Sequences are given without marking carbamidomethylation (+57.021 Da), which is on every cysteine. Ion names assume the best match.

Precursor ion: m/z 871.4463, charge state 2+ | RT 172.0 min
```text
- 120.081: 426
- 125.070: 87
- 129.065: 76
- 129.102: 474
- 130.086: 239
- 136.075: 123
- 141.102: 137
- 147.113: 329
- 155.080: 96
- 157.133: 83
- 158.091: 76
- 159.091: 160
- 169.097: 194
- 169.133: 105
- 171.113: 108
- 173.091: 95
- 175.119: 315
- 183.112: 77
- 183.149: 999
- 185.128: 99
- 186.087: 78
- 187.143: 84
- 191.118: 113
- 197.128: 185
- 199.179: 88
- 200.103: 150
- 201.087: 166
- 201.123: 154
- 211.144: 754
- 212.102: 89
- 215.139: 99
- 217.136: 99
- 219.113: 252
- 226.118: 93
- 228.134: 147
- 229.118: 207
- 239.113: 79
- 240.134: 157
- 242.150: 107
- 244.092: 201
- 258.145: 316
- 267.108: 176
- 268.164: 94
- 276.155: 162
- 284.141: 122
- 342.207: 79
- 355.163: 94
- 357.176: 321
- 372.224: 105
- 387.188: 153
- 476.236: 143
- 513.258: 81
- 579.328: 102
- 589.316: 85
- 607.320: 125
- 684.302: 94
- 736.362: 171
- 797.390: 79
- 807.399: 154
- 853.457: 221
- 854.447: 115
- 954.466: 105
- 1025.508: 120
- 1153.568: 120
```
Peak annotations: [(147.113, "y1+ +K"), (276.155, "y2+ +E"), (476.236, "y4+ +AE"), (589.316, "y5+ +L"), (229.118, "b2+ +ID"), (357.176, "b3+ +Q"), (607.320, "b5+ +LH"), (736.362, "b6+ +E"), (807.399, "b7+ +A"), (954.466, "b8+ +F"), (1025.508, "b9+ +A"), (513.258, "b9++"), (1153.568, "b10+ +Q"), (129.102, "y1-H2O+"), (130.086, "y1-NH3+"), (258.145, "y2-H2O+"), (387.188, "y3-H2O+"), (201.123, "a2+"), (579.328, "a5+"), (120.081, "imm F")]
First choice: IDQLHEAFAQLAEEK (99%)
Mods: none
Mass error: +5.6 ppm
Explained intensity: 36%
Cleavages seen: 11 of 14
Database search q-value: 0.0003
Precursor neutral mass: 1740.878 Da

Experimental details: organism=Chlamydomonas reinhardtii. Protease used: trypsin. Tandem mass spectra were obtained on Q Exactive HF by means of HCD fragmentation.